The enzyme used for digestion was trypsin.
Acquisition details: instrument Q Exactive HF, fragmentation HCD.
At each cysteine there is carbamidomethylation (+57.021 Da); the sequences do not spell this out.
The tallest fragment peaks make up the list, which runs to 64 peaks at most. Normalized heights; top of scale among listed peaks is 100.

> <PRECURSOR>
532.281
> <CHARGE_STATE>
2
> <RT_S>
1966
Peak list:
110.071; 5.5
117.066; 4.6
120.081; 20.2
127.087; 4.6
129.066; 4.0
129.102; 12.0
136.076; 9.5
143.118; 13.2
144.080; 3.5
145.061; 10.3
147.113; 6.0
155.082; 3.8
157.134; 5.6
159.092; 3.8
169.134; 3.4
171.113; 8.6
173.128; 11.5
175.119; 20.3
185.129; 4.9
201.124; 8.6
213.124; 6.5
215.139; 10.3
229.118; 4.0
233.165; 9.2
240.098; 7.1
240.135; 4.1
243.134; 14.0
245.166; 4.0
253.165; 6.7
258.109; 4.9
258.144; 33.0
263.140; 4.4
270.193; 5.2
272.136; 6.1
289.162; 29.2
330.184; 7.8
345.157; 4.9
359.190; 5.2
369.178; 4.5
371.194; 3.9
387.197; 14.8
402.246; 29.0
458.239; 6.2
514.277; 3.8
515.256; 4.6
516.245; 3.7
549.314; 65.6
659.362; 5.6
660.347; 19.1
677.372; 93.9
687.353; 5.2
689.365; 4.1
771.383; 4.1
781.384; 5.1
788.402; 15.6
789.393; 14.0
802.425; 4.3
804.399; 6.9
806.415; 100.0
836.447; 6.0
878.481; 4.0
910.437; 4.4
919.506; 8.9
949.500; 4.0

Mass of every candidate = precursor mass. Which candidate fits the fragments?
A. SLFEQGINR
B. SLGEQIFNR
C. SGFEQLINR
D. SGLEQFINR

D
The b and y ion matches total 4 for A, 7 for B, 5 for C and 9 for D.

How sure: 99%
Fragment ions: {"175.119": "y1", "289.162": "y2", "402.246": "y3", "549.314": "y4", "677.372": "y5", "806.415": "y6", "919.506": "y7", "145.061": "b2", "258.144": "b3", "272.136": "y2-NH3", "660.347": "y5-NH3", "788.402": "y6-H2O", "789.393": "y6-NH3", "240.135": "b3-H2O", "369.178": "b4-H2O", "117.066": "a2", "143.118": "int(GL-CO)", "171.113": "int(GL)", "215.139": "int(LE-CO)", "240.098": "int(EQ-H2O)", "243.134": "int(LE)", "258.109": "int(EQ)", "371.194": "int(LEQ)", "120.081": "Imm-F"}